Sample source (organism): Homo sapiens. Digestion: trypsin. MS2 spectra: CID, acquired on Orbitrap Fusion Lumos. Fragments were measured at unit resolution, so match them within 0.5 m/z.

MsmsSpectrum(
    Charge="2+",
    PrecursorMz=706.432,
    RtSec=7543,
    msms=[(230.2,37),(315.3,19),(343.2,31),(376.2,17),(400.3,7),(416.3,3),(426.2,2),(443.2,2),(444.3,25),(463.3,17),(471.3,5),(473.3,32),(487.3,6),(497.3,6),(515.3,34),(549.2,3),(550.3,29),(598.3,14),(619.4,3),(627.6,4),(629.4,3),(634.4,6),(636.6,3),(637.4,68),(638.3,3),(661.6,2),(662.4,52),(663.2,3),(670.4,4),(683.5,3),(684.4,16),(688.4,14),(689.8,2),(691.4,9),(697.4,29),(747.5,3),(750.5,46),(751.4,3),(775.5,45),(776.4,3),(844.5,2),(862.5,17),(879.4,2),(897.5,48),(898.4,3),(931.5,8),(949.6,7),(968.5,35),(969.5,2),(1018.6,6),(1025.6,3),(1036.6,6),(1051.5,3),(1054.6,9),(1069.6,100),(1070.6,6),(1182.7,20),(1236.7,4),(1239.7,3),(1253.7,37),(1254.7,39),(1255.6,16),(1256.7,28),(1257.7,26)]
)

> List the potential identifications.
[TMT6plex]-ITAFLSSSK[TMT6plex]
Assignment confidence: high

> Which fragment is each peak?
376.2 → y1
463.3 → y2
550.3 → y3
637.4 → y4
750.5 → y5
897.5 → y6
968.5 → y7
1069.6 → y8
343.2 → b1
444.3 → b2
515.3 → b3
662.4 → b4
775.5 → b5
862.5 → b6
949.6 → b7
1036.6 → b8
619.4 → y4-H2O
1051.5 → y8-H2O
426.2 → b2-H2O
497.3 → b3-H2O
844.5 → b6-H2O
931.5 → b7-H2O
1018.6 → b8-H2O
315.3 → a1
416.3 → a2
487.3 → a3
634.4 → a4
747.5 → a5
697.4 → parent-H2O²⁺
638.3 → y4 M+1
663.2 → b4 M+1
751.4 → y5 M+1
776.4 → b5 M+1
898.4 → y6 M+1
969.5 → y7 M+1
1070.6 → y8 M+1

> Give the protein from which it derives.
Unhealthy ribosome biogenesis protein 2 homolog (URB2, Q14146), residues 1026 to 1034.

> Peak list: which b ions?
b1, b2, b3, b4, b5, b6, b7 and b8.

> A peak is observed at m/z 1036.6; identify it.
Peak at m/z 1036.6, assigned b8: the first 8 residues (ITAFLSSS), charge 1+.

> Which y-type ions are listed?
y1, y2, y3, y4, y5, y6, y7 and y8.